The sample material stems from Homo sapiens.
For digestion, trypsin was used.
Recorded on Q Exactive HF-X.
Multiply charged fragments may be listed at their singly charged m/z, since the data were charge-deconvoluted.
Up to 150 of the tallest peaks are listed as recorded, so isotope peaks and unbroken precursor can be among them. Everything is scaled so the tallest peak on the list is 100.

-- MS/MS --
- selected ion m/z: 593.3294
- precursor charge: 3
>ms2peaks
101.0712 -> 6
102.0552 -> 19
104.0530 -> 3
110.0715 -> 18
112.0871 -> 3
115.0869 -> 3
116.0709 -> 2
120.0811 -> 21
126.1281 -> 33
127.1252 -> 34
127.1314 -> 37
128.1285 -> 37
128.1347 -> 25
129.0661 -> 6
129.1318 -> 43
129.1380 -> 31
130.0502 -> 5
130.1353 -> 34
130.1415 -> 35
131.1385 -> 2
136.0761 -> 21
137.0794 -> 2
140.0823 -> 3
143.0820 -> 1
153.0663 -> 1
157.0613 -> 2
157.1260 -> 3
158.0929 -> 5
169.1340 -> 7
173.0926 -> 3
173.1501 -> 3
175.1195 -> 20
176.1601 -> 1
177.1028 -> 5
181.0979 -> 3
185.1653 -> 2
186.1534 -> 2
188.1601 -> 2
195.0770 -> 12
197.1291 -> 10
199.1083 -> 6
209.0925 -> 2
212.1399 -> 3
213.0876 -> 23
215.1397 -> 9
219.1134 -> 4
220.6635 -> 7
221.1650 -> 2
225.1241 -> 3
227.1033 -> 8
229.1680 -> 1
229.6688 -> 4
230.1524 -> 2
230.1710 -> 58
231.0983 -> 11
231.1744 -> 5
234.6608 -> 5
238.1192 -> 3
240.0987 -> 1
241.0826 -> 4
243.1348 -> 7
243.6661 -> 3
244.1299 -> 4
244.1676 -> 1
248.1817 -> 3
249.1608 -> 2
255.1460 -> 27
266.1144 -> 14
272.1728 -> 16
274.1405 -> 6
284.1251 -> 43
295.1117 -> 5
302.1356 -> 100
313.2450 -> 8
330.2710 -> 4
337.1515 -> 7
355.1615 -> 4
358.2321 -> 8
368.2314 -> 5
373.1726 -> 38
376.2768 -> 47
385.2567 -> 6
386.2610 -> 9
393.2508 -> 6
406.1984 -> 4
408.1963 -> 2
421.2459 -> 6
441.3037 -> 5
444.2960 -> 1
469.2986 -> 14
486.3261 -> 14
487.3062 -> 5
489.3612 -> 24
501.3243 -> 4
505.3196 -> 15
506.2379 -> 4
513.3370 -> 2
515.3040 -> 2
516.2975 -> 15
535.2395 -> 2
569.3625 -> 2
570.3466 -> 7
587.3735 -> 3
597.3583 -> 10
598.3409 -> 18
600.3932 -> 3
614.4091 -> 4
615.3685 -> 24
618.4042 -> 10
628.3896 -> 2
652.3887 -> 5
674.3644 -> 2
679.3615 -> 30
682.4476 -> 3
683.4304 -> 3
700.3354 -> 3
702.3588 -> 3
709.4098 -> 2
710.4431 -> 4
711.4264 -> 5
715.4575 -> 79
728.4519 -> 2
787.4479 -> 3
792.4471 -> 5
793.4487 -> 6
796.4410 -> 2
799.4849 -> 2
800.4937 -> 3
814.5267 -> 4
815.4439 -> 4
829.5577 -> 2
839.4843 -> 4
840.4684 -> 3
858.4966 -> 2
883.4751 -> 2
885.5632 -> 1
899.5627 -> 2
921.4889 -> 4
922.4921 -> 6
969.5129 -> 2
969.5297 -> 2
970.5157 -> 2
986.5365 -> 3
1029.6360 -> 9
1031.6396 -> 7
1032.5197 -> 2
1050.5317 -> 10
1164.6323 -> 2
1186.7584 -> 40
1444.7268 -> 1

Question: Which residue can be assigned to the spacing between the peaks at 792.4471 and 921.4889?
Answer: A residue mass of 129.0426, that of glutamate (E), matches the observed gap of 129.0418.

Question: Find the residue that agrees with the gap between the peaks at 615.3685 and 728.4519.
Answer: Gap: 113.0834 | Match: leucine or isoleucine (L/I) | Residue mass: 113.0841

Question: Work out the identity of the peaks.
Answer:
175.1195 → y_1 +R
272.1728 → y_2 +P
385.2567 → y_3 +L
516.2975 → y_4 +M
679.3615 → y_5 +Y
792.4471 → y_6 +I
921.4889 → y_7 +E
1050.5317 → y_8 +E
486.3261 → b_2 +QK(tmt)
243.6661 → b_2^2
615.3685 → b_3 +E
728.4519 → b_4 +L
986.5365 → b_6 +EE
158.0929 → y_1-NH3
255.1460 → y_2-NH3
368.2314 → y_3-NH3
1032.5197 → y_8-H2O
469.2986 → b_2-NH3
234.6608 → b_2-H2O^2
597.3583 → b_3-H2O
598.3409 → b_3-NH3
710.4431 → b_4-H2O
711.4264 → b_4-NH3
839.4843 → b_5-H2O
840.4684 → b_5-NH3
969.5129 → b_6-NH3
101.0712 → a_1
587.3735 → a_3
406.1984 → int(EIY)
408.1963 → int(IYM)
535.2395 → int(EEIY)
600.3932 → int(K(tmt)EL)
102.0552 → imm(E)
104.0530 → imm(M)
112.0871 → imm(R-NH3)
136.0761 → imm(Y)
230.1710 → tag ion
126.1281 → tag reporter
127.1252 → tag reporter
127.1314 → tag reporter
128.1285 → tag reporter
128.1347 → tag reporter
129.1318 → tag reporter
129.1380 → tag reporter
130.1353 → tag reporter
130.1415 → tag reporter
131.1385 → tag reporter
137.0794 → imm(Y) M+1
231.1744 → tag ion M+1
244.1676 → b_2^2 M+1

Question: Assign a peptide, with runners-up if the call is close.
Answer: QK(tmt)ELEEIYMLPR 99%

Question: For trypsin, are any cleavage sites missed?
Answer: It contains 1, located after K2.

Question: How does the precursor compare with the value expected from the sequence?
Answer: Taking 593.3288 as the calculated m/z, the error equals +0.9 ppm.

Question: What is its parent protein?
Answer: Chromodomain-helicase-DNA-binding protein 1 (CHD1, O14646), residues 1061 to 1072; the same sequence is also encoded elsewhere (other genes: 1).

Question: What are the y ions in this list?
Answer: y1, y2, y3, y4, y5, y6, y7 and y8.